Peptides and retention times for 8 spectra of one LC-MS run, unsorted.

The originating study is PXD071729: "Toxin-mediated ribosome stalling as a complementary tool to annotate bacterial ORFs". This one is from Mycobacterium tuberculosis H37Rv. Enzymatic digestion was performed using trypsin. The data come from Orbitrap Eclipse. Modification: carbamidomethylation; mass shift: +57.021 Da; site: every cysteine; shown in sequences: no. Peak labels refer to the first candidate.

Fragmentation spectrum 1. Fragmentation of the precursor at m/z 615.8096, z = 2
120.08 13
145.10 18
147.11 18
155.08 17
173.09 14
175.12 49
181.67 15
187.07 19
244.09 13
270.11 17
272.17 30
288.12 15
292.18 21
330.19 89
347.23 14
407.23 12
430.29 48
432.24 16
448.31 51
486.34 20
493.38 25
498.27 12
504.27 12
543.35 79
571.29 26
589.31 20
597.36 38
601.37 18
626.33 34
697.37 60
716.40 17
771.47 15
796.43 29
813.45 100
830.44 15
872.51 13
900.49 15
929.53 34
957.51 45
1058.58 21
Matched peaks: y(1) (175.12), y(2) (272.17), y(4) (498.27), y(6) (626.33), y(7) (697.37), y(8) (796.43), b(2) (187.07), b(3) (288.12), y(11)-18^2 (571.29), b(3)-18 (270.11), immonium F (120.08)
Putative peptide: ADTFVAGAPEPR (0.99)
Another precursor seems to contribute: ATEGTDIPVTVK/2 at m/z 615.83, with y(1) (147.11), b(2) (173.09), y(3) (347.23), y(5) (543.35), y(8) (872.51), y(9) (929.53), y(10) (1058.58)
Eluted at 74.1 min

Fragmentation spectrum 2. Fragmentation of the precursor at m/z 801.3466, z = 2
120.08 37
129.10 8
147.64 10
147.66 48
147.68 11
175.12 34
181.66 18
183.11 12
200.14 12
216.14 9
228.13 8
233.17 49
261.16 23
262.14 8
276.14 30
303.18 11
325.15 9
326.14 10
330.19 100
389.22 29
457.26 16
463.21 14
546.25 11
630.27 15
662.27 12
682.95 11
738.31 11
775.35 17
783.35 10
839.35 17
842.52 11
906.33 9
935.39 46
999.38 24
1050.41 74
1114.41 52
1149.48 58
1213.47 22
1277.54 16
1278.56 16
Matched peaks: y(1) (175.12), y(2) (303.18), y(3) (463.21), y(5) (738.31), y(6) (839.35), y(7) (999.38), y(8) (1114.41), y(9) (1213.47), b(2) (261.16), b(3) (389.22), y(4)-64 (546.25), y(7)-64 (935.39), y(8)-64 (1050.41), y(9)-64 (1149.48), y(10)-64 (1277.54), y(10)-18^2 (662.27), a(2) (233.17), immonium F (120.08)
Putative peptide: LFQVDCTQM(+15.99)CQR (0.99)
Eluted at 80.1 min

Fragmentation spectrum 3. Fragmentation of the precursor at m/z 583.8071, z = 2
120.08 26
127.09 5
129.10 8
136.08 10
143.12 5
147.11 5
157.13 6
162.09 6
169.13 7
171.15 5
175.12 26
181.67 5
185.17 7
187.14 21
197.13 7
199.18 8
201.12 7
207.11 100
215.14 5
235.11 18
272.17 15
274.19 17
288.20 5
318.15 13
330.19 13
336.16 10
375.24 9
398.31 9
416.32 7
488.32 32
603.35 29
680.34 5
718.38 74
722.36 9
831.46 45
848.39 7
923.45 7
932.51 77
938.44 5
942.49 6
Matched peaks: y(1) (175.12), y(2) (288.20), y(3) (375.24), y(4) (488.32), y(5) (603.35), y(6) (718.38), y(7) (831.46), y(8) (932.51), b(2) (235.11), b(3) (336.16), b(3)-18 (318.15), a(2) (207.11), internal-TL-28 (187.14), internal-TL-18 (197.13), internal-LS (201.12), internal-TL (215.14), immonium F (120.08)
Putative peptide: SFTLDDLSLR (0.99)
Eluted at 114.1 min

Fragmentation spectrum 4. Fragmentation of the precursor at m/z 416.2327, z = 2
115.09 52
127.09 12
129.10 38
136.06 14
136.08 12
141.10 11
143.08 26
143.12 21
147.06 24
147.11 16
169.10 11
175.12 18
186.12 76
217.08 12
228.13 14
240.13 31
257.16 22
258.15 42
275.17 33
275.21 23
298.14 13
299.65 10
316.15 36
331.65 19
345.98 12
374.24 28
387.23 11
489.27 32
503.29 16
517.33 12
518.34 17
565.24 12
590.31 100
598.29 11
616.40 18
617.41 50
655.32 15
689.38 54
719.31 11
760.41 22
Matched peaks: y(1) (147.11), y(2) (275.17), y(3) (374.24), y(4) (489.27), y(5) (590.31), y(6) (689.38), b(2) (143.08), y(1)-18 (129.10), y(2)-18 (257.16), y(2)-17 (258.15), a(2) (115.09), internal-TD (217.08), internal-VQ (228.13), internal-VTD-18 (298.14), internal-VTD (316.15)
Putative peptide: AAVTDVQK (0.99)
Eluted at 24.5 min

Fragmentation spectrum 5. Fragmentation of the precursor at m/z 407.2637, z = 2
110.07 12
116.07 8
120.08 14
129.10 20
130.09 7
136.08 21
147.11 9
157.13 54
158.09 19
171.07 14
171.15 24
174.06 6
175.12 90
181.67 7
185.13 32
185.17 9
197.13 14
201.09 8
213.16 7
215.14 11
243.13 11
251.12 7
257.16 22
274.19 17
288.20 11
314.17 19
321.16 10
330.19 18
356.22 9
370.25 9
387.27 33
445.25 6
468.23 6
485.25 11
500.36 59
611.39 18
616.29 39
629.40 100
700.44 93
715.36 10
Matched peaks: y(1) (175.12), y(2) (274.19), y(3) (387.27), y(4) (500.36), y(5) (629.40), y(6) (700.44), b(2) (185.13), b(3) (314.17), y(1)-17 (158.09), y(2)-17 (257.16), y(3)-17 (370.25), y(5)-18 (611.39), a(2) (157.13), internal-LV-28 (185.17), internal-AE (201.09), internal-LV (213.16), internal-EL-28 (215.14), internal-EL (243.13), internal-ELL (356.22)
Putative peptide: LAELLVR (0.99)
Eluted at 98.6 min

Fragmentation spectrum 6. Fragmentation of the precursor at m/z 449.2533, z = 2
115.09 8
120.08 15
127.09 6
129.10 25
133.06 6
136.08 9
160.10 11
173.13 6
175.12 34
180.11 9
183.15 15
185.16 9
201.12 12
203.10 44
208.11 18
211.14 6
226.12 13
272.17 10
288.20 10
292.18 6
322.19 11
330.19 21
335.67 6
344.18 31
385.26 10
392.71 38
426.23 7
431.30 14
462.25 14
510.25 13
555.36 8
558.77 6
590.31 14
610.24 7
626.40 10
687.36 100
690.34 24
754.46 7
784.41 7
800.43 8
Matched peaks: y(1) (175.12), y(4) (462.25), y(5) (590.31), y(6) (687.36), y(6)^2 (344.18), y(7) (784.41), y(7)^2 (392.71), b(2) (211.14), y(6)-17^2 (335.67), a(2) (183.15), internal-PQ (226.12)
Putative peptide: LPPQMVGR (0.99)
Another precursor seems to contribute: AAGAAGIPIR/2 at m/z 448.77, with y(2) (288.20), y(3) (385.26), y(5) (555.36), y(6) (626.40), y(8) (754.46)
Eluted at 76.0 min

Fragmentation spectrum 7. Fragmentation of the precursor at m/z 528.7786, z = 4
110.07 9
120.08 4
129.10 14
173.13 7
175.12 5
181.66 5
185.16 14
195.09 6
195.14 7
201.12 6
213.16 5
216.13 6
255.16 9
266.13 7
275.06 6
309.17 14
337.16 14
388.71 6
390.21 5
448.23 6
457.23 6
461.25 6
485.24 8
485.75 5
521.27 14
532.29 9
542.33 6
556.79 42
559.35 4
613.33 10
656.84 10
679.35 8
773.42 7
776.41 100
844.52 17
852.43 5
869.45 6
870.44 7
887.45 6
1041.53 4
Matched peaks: y(1) (175.12), y(4) (390.21), y(5) (461.25), y(6) (532.29), y(7) (679.35), y(8) (776.41), y(8)^2 (388.71), y(9)^2 (457.23), y(10)^2 (485.75), y(11) (1041.53), y(11)^2 (521.27), y(12)^2 (556.79), y(13)^2 (613.33), y(14)^2 (656.84), b(2) (216.13), b(5) (542.33), b(9) (887.45), y(9)-18^2 (448.23), b(9)-18 (869.45), b(9)-17 (870.44), internal-SL-28 (173.13), internal-GH (195.09), internal-SL (201.12), internal-AGH (266.13), internal-AAGH (337.16), immonium H (110.07), immonium F (120.08)
Putative peptide: SKLNVNGSSLAAGHPFAATGGR (0.99)
Eluted at 125.0 min

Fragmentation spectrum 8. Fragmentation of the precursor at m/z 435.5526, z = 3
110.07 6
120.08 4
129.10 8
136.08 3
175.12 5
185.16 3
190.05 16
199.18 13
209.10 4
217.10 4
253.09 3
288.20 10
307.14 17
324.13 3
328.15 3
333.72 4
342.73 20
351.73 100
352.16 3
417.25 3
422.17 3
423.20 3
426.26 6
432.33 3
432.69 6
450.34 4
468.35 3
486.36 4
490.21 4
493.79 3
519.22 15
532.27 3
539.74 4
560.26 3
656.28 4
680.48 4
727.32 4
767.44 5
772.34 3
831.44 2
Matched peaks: y(2) (307.14), y(3) (422.17), y(4) (519.22), y(5) (656.28), y(6) (727.32), y(7)^2 (432.69), y(8)^2 (490.21), y(9)^2 (539.74), y(1)-18 (129.10), a(2) (199.18), internal-DHA (324.13), internal-VDH (352.16), internal-VDHA (423.20), immonium H (110.07)
Putative peptide: LLVDHAHPDCK (0.99)
Eluted at 122.8 min